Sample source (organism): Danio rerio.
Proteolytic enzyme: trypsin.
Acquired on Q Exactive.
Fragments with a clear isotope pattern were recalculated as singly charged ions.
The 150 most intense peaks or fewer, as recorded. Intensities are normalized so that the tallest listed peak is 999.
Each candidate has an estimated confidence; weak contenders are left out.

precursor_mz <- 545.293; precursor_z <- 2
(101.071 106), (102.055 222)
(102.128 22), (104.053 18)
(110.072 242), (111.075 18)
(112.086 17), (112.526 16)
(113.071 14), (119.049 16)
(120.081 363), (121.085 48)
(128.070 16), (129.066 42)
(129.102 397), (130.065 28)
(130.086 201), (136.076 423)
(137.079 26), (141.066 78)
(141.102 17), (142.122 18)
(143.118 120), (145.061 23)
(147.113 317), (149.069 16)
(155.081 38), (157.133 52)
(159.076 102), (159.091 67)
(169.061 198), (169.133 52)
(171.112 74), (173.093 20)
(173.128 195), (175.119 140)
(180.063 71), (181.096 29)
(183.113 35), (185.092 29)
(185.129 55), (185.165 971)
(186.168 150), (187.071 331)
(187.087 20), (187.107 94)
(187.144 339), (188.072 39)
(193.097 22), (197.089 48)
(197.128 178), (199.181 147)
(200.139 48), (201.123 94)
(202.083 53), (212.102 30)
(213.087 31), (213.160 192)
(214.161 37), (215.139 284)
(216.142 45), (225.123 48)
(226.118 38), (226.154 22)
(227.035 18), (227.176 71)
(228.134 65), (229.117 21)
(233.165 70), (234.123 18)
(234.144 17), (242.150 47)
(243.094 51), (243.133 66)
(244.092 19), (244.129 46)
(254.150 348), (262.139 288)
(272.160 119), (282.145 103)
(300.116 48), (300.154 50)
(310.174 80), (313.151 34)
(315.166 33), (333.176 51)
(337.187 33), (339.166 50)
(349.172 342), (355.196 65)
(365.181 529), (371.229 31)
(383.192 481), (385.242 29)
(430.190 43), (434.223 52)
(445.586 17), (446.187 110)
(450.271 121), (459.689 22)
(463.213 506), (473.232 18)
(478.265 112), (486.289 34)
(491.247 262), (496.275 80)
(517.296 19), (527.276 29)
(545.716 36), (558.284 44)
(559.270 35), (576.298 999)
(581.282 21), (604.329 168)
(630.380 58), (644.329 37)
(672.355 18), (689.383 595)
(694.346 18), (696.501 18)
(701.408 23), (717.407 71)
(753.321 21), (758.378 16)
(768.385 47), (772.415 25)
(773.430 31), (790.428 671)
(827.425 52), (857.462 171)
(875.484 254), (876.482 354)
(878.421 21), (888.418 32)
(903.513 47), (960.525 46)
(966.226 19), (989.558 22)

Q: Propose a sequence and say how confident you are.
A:
  EGLTLLNSDK (prob. 0.99)

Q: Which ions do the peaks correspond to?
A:
* 102.055 = a1+
* 129.102 = y1-H2O+
* 130.086 = y1-NH3+
* 147.113 = y1+
* 159.076 = a2+
* 169.061 = b2-H2O+
* 187.071 = b2+
* 244.129 = y2-H2O+
* 262.139 = y2+
* 272.160 = a3+
* 282.145 = b3-H2O+
* 300.154 = b3+
* 315.166 = internal-LNS
* 349.172 = y3+
* 383.192 = b4-H2O+
* 385.242 = internal-GLTL
* 430.190 = internal-LNSD
* 446.187 = y4-NH3+
* 463.213 = y4+
* 496.275 = b5-H2O+
* 558.284 = y5-H2O+
* 559.270 = y5-NH3+
* 576.298 = y5+
* 672.355 = y6-NH3+
* 689.383 = y6+
* 772.415 = y7-H2O+
* 790.428 = y7+
* 903.513 = y8+

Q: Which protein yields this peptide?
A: Receptor expression-enhancing protein (zgc:101744, B0S784), residues 173 to 182.

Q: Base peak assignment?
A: m/z: 576.298 | Ion: y5+ | Description: the last 5 residues (LNSDK), charge 1+

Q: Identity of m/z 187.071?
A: mz=187.071; ion=b2+; description=the first 2 residues (EG), charge 1+

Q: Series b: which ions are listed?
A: b2 and b3.